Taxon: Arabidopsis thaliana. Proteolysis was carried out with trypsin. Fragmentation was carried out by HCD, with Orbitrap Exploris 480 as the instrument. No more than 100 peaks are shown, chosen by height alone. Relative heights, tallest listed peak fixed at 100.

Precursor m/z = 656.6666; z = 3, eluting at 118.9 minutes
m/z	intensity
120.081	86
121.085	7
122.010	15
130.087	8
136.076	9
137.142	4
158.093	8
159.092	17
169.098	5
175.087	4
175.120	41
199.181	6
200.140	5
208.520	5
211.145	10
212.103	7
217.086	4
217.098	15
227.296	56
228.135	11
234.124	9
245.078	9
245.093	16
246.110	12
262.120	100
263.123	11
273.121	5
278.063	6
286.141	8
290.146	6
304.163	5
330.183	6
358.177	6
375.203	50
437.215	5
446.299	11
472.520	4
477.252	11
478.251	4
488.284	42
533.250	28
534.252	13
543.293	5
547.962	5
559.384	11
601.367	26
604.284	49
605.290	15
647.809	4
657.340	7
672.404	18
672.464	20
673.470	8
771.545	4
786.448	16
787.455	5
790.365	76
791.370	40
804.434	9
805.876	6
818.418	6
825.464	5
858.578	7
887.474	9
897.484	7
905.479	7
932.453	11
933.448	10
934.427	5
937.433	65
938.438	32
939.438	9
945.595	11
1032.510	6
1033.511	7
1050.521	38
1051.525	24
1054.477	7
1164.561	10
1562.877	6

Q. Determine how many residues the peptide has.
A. The peptide has 17 residues.

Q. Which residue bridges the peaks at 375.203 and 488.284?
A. The residue mass of leucine or isoleucine (L/I) is 113.084, which matches the gap of 113.081.

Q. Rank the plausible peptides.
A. IPLFGEFTC(mmts)QNAILAER (high)

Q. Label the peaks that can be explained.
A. 175.120 [y1+] | 304.163 [y2+] | 375.203 [y3+] | 488.284 [y4+] | 601.367 [y5+] | 672.404 [y6+] | 786.448 [y7+] | 1164.561 [y10+] | 211.145 [b2+] | 804.434 [b7+] | 905.479 [b8+] | 1054.477 [b9+] | 158.093 [y1-NH3+] | 358.177 [y3-NH3+] | 897.484 [y8-NH3+] | 647.809 [y11-NH3++] | 887.474 [b8-H2O+] | 120.081 [Imm-F] | 121.085 [Imm-F iso1] | 787.455 [y7+ iso1]

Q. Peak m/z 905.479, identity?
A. m/z 905.479 is assigned as b8+, that is, the first 8 residues (IPLFGEFT), charge 1+.